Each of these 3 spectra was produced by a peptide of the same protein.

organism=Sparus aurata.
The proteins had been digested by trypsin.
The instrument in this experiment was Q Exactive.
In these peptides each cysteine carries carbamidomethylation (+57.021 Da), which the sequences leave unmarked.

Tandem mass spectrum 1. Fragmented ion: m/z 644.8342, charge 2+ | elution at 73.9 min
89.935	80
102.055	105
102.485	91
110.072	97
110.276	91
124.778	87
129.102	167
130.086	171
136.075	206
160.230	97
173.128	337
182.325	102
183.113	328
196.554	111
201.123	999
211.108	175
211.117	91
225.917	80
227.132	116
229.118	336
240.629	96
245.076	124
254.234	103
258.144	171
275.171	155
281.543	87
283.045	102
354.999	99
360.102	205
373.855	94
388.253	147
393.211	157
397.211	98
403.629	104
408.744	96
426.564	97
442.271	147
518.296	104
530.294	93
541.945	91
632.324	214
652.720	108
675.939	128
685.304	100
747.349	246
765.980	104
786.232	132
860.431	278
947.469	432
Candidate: EVLSLDDEIQK (0.99)
Peak identities:
  102.055 a(1)
  129.102 y(1)-H2O
  130.086 y(1)-NH3
  201.123 a(2)
  211.108 b(2)-H2O
  229.118 b(2)
  245.076 int. DE
  258.144 y(2)-NH3
  275.171 y(2)
  360.102 int. DDE
  388.253 y(3)
  632.324 y(5)
  747.349 y(6)
  860.431 y(7)
  947.469 y(8)

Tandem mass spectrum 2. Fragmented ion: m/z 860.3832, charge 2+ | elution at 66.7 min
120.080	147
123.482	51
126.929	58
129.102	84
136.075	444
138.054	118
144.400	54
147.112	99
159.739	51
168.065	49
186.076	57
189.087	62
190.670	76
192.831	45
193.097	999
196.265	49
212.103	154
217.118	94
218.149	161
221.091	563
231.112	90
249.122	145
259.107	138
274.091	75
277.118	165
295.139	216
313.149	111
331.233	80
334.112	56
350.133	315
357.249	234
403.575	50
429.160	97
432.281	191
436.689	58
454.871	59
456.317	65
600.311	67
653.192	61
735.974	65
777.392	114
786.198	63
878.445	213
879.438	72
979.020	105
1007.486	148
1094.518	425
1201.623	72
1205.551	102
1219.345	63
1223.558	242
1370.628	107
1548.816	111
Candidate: GYEFESETDTETIAK (0.99)
Peak identities:
  120.080 F immonium
  129.102 y(1)-H2O
  136.075 Y immonium
  147.112 y(1)
  193.097 a(2)
  218.149 y(2)
  221.091 b(2)
  249.122 int. EF-CO
  259.107 int. EF-H2O
  277.118 int. EF
  331.233 y(3)
  350.133 b(3)
  432.281 y(4)
  777.392 y(7)
  878.445 y(8)
  1007.486 y(9)
  1094.518 y(10)
  1205.551 y(11)-H2O
  1223.558 y(11)
  1370.628 y(12)

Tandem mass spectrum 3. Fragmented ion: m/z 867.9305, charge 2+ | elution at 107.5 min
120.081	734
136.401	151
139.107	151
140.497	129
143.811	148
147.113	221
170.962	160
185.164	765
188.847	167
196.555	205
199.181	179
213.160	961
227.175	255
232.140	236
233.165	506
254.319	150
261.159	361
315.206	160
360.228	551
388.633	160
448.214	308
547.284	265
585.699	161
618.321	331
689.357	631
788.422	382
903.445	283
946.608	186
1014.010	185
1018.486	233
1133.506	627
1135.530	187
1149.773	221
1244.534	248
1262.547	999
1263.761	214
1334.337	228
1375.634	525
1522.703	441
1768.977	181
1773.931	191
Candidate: VIFLEDDDVAAVSEGR (0.99)
Peak identities:
  120.081 F immonium
  185.164 a(2)
  213.160 b(2)
  232.140 y(2)
  233.165 int. IF-CO
  261.159 int. IF
  360.228 b(3)
  448.214 y(4)
  547.284 y(5)
  618.321 y(6)
  689.357 y(7)
  788.422 y(8)
  903.445 y(9)
  1018.486 y(10)
  1133.506 y(11)
  1244.534 y(12)-H2O
  1262.547 y(12)
  1375.634 y(13)
  1522.703 y(14)

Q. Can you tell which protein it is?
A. glutamine--fructose-6-phosphate transaminase (isomerizing) (GFPT1, A0A671UHW3).

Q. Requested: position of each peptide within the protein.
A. GYEFESETDTETIAK (140-154), VIFLEDDDVAAVSEGR (264-279), EVLSLDDEIQK (510-520).

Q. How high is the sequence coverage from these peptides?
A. 42 of 719 residues, which is 6%.